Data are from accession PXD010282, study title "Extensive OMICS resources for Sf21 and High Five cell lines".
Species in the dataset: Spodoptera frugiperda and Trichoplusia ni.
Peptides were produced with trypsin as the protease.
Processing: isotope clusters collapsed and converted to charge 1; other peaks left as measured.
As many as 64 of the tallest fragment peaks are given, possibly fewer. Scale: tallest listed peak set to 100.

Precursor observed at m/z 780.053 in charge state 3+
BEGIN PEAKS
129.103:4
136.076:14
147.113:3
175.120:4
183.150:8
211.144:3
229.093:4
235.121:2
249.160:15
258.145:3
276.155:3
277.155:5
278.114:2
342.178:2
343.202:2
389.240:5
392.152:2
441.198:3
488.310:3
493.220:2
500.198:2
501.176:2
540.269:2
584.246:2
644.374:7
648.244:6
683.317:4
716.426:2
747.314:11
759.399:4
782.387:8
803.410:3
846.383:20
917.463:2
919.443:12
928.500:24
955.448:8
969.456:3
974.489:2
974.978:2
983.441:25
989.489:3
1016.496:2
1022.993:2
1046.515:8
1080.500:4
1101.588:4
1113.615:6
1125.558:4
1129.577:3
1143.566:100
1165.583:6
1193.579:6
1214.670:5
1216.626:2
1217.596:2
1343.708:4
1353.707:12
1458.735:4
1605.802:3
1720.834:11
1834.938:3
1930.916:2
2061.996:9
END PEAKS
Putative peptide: LYNNLDFDETGKPDEVVLEK - very high, 99%
Formula: C104H160N24O37
Matched intensity: 32%
Precursor neutral mass: 2337.137 Da
Fragment ions:
- y1-H2O+, 129.103
- immonium Y, 136.076
- y1+, 147.113
- a2+, 249.160
- y2-H2O+, 258.145
- y2+, 276.155
- b2+, 277.155
- internal-NNL, 342.178
- y3+, 389.240
- internal-PDEV, 441.198
- y4+, 488.310
- internal-PDEVV, 540.269
- y6+, 716.426
- y14++, 803.410
- y16++, 917.463
- y8+, 928.500
- y17++, 974.489
- b18-H2O++, 1022.993
- y10+, 1113.615
- y11+, 1214.670
- y12+, 1343.708
- y13+, 1458.735
- y14+, 1605.802
- y15+, 1720.834
- y17-NH3+, 1930.916
- y18+, 2061.996